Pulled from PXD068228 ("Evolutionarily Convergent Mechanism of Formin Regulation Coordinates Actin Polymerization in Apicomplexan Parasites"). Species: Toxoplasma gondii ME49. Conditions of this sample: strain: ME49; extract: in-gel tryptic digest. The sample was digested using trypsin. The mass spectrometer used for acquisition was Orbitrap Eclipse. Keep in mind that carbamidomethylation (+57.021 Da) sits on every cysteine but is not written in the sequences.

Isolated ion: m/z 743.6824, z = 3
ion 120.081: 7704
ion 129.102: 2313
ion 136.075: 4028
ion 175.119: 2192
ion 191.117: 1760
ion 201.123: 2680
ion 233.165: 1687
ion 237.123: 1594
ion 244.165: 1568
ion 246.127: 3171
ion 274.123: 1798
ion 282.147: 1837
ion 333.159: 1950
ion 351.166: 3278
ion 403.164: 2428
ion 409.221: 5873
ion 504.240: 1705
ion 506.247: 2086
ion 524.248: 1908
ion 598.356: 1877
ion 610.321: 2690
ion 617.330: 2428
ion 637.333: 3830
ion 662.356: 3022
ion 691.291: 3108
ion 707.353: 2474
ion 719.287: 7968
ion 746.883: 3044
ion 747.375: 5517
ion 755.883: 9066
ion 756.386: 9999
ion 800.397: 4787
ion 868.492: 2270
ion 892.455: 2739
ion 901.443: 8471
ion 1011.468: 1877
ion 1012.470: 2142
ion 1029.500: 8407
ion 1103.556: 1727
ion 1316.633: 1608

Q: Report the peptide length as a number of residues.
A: Length: 19 residues.

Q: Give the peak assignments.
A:
| m/z | ion |
|---|---|
| 175.119 | y1 |
| 409.221 | y3 |
| 524.248 | y4 |
| 637.333 | y5 |
| 800.397 | y6 |
| 901.443 | y7 |
| 1029.500 | y8 |
| 707.353 | y12²⁺ |
| 755.883 | y13²⁺ |
| 274.123 | b2 |
| 403.164 | b3 |
| 719.287 | b6 |
| 1012.470 | y8-NH3 |
| 506.247 | y8-H2O²⁺ |
| 746.883 | y13-H2O²⁺ |
| 747.375 | y13-NH3²⁺ |
| 246.127 | a2 |
| 691.291 | a6 |
| 201.123 | internal SI |
| 282.147 | internal PPS |
| 610.321 | internal PPSSIQ |
| 120.081 | immonium F |
| 136.075 | immonium Y |
| 756.386 | y13²⁺ M+1 |

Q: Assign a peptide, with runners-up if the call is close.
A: CLECGVPPSSIQTYIDSFR
Conf.: confident, 99%

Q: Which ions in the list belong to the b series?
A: b2, b3 and b6.

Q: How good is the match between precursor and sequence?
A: Error in ppm: +0.5 (calculated m/z 743.6820).

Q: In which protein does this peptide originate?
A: aspartate--tRNA ligase (TGME49_202530, S8F9A0), residues 714 to 732.